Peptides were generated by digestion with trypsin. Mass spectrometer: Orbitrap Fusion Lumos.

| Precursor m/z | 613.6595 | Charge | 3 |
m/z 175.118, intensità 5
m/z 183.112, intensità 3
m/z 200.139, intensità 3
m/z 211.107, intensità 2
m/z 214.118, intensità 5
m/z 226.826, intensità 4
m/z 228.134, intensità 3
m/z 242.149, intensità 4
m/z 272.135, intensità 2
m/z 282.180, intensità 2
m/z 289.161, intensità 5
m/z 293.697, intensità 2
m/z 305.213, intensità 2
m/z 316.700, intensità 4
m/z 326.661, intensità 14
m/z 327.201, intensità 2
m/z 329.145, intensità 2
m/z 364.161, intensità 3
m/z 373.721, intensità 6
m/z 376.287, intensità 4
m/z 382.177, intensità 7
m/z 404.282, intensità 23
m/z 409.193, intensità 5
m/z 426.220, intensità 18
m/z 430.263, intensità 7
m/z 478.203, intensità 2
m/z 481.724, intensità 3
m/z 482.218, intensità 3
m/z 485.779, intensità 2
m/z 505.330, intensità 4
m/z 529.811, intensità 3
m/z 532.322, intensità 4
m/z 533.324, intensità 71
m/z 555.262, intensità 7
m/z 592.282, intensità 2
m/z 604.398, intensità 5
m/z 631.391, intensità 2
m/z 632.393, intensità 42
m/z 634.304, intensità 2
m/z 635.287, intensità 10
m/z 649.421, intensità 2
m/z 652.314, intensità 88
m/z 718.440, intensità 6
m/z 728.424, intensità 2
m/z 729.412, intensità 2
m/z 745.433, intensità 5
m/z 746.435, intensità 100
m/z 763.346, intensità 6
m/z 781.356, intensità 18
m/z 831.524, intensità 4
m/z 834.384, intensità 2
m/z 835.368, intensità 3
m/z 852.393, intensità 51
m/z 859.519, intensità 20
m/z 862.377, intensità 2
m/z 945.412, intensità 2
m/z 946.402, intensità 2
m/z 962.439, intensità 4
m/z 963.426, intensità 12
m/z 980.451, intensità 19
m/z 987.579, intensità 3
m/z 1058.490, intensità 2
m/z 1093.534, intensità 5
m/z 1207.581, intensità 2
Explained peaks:
* 175.118 = y1 +R
* 289.161 = y2 +N
* 426.220 = y3 +H
* 555.262 = y4 +E
* 652.314 = y5 +P
* 326.661 = y5++
* 781.356 = y6 +E
* 852.393 = y7 +A
* 980.451 = y8 +Q
* 1093.534 = y9 +L
* 1207.581 = y10 +N
* 404.282 = b1 +(+304.21)-V
* 533.324 = b2 +E
* 632.393 = b3 +V
* 746.435 = b4 +N
* 859.519 = b5 +L
* 987.579 = b6 +Q
* 272.135 = y2-NH3
* 409.193 = y3-NH3
* 634.304 = y5-H2O
* 635.287 = y5-NH3
* 763.346 = y6-H2O
* 382.177 = y6-H2O++
* 834.384 = y7-H2O
* 835.368 = y7-NH3
* 962.439 = y8-H2O
* 963.426 = y8-NH3
* 481.724 = y8-H2O++
* 482.218 = y8-NH3++
* 728.424 = b4-H2O
* 729.412 = b4-NH3
* 376.287 = a1
* 505.330 = a2
* 604.398 = a3
* 718.440 = a4
* 831.524 = a5
* 200.139 = int NL-CO
* 214.118 = int VN
* 228.134 = int NL
* 242.149 = int LQ
* 327.201 = int VNL
* 329.145 = int QAE
* 364.161 = int PEH
* 478.203 = int PEHN
* 305.213 = cleaved tag
Leading candidate: (+304.21)-VEVNLQAEPEHNR
Certainty: 99%
Modifications: a TMTpro tag on the N-terminus; Error: -2.2 ppm; Matched intensity: 91%; Bonds covered: 12 of 12; Neutral mass: 1837.957 Da; Residues the ladder does not order: none